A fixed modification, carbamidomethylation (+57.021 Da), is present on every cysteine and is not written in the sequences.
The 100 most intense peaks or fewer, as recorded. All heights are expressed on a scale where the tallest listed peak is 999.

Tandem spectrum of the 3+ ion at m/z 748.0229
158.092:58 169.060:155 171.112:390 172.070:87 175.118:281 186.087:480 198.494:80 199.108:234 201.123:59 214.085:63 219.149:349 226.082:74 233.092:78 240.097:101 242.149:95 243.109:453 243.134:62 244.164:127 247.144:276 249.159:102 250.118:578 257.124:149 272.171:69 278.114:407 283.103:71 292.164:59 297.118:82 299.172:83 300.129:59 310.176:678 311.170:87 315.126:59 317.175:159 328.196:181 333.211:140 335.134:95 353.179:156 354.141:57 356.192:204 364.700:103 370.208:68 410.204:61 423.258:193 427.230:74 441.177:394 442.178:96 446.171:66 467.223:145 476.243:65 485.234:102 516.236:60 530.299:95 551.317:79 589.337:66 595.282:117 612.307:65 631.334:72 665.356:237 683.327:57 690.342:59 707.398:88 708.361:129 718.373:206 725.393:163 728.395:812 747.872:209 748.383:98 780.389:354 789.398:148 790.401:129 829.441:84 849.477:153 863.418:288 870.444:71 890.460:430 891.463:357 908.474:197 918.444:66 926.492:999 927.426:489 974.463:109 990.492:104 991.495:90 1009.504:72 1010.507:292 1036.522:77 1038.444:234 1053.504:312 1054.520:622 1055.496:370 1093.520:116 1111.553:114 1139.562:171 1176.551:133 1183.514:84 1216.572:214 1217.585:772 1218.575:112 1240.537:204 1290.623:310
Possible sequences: {"GQGIQQLYNGQQM[Oxidation]DNQLYK": "99%"}
Chemical formula: C95H148N28O33S
Monoisotopic mass: 2241.0484 Da
Error: -0.7 ppm
Matched intensity: 26%
Bonds covered: 11 of 18
Protein match: Uncharacterized protein (SMACR_00508, A0A8S9A3A0)
Protein's organism: Sordaria macrospora
Residues the ladder does not order: G1-Q2, Y8-Q12, Y18-K19
Fragment assignments: 310.176 is y2; 423.258 is y3; 551.317 is y4; 665.356 is y5; 780.389 is y6; 927.426 is y7; 186.087 is b2; 243.109 is b3; 356.192 is b4; 612.307 is b6; 725.393 is b7; 292.164 is y2-H2O; 1038.444 is y8-NH3; 169.060 is b2-NH3; 226.082 is b3-NH3; 467.223 is b5-NH3; 595.282 is b6-NH3; 708.361 is b7-NH3; 870.444 is b8-H2O; 158.092 is a2; 328.196 is a4; 299.172 is QGI internal; 300.129 is NGQ internal; 335.134 is YNG internal; 370.208 is IQQ internal; 427.230 is QGIQ internal
Probably co-isolated: NYYYTAELSVDR (2+), giving 175.118 is y1; 278.114 is b2; 441.177 is b3; 476.243 is y4; 718.373 is y6; 890.460 is y8

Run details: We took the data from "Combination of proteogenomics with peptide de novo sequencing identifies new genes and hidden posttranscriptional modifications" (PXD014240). The sample material stems from Sordaria macrospora. The sample: strain: R19027 (wild type); genotype: wild type; genome: PRJNA391581; material: mycelium; time: 7 days; medium: BMM liquid medium; method: trypsin digestion, pH 8. Digestion was done with trypsin.